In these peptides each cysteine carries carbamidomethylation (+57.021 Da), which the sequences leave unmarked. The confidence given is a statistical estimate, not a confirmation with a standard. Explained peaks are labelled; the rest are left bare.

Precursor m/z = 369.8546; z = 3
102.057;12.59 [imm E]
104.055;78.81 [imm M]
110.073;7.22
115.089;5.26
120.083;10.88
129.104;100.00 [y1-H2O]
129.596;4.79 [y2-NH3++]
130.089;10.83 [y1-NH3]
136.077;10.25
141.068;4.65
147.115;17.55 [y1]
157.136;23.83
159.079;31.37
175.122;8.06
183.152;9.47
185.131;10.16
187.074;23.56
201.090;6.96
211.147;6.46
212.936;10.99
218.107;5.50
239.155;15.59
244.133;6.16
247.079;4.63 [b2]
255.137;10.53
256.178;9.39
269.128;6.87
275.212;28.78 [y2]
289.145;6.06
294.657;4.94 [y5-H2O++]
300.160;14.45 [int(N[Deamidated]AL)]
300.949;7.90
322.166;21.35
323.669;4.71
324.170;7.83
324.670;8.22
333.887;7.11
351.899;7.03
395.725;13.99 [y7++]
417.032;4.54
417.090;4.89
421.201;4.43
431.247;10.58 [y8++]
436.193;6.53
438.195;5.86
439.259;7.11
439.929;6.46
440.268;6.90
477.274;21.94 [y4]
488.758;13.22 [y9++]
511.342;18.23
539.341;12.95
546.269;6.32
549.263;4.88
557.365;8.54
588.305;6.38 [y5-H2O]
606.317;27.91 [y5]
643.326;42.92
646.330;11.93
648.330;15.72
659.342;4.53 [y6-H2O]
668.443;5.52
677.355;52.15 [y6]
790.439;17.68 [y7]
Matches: {"MN[Deamidated]ALAESDKK": "99%"}
Calculated monoisotopic mass: 1106.5278 Da
Precursor mass error: +12.8 ppm
Share of listed intensity explained: 49%
Cleavages seen: 8 of 9
Source protein: Small ribosomal subunit protein uS19 (rpsS, A0AAW9K890)
Protein's organism: Carnobacterium maltaromaticum
Observed mass: 1106.542 Da

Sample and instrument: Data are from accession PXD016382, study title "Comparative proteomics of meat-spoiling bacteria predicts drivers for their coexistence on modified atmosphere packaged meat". Experimental condition: material: bacterial cells; medium: meat simulation medium; time: exponential growth phase. The sample was digested using trypsin. Spectra were acquired by HCD fragmentation; the instrument was Q Exactive HF-X.